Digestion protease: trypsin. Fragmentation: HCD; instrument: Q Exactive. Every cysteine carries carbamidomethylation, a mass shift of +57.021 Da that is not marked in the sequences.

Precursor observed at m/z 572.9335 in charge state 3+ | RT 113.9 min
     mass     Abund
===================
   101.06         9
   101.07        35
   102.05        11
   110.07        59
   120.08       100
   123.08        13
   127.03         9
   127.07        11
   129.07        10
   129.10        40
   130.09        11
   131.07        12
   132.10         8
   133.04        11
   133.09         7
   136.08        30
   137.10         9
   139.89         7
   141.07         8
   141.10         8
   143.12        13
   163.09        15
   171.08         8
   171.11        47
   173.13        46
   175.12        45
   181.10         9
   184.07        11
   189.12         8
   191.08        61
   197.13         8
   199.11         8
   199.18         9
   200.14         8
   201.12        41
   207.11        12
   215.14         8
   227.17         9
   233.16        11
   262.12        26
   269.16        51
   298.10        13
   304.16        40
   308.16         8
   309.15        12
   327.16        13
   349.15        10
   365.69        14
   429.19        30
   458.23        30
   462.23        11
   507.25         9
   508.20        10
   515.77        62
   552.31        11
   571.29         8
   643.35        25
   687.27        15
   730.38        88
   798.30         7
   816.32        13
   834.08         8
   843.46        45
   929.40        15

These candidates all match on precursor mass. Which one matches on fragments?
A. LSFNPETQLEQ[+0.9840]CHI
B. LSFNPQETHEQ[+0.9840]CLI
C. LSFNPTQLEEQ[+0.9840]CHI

C.

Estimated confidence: high, 98%
Identified fragments: {"Imm-F": 120.08, "Imm-H": 110.07, "y2": 269.16, "a2": 173.13, "b2": 201.12, "Imm-Q": 101.07, "y3": 429.19, "y5": 687.27, "y7": 929.40, "y6": 816.32, "Imm-E": 102.05, "b4": 462.23, "Imm-C(cam)": 133.04, "int SFN": 349.15, "y1": 132.10, "y6-H2O": 798.30}